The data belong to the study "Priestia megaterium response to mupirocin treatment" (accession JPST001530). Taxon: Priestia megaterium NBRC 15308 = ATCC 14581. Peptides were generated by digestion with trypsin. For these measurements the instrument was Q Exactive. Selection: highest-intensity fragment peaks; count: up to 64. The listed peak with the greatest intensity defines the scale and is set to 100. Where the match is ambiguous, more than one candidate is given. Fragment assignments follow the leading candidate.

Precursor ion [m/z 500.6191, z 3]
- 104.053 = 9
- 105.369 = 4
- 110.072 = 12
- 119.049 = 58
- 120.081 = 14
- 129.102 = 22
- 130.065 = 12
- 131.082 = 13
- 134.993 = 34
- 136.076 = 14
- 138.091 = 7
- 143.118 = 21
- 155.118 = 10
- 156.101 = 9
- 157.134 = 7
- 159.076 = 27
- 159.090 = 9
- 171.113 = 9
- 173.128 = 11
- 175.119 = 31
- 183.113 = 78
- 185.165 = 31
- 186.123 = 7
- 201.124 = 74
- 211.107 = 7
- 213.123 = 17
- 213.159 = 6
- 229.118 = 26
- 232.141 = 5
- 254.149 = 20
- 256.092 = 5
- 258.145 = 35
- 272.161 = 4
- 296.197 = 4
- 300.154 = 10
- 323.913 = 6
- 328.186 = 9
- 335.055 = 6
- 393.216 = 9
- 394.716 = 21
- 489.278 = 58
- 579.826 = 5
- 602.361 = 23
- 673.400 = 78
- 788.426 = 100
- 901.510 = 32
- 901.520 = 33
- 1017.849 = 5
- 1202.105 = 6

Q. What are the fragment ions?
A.
- y1+, 175.119
- y4+, 489.278
- y5+, 602.361
- y6+, 673.400
- y7+, 788.426
- y7++, 394.716
- y8+, 901.510
- y11++, 579.826
- b2+, 229.118
- b2-H2O+, 211.107
- a2+, 201.124
- int. SA-CO, 131.082
- int. AV-CO, 143.118
- int. SA, 159.076
- int. AV, 171.113
- int. VI-CO, 185.165
- int. GK, 186.123
- int. VI, 213.159
- int. ISA-H2O, 254.149
- int. KE, 258.145
- int. ISA, 272.161
- int. IDA, 300.154
- int. VID, 328.186

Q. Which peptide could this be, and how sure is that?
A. EVISAVIDAIGKER (prob. 0.99)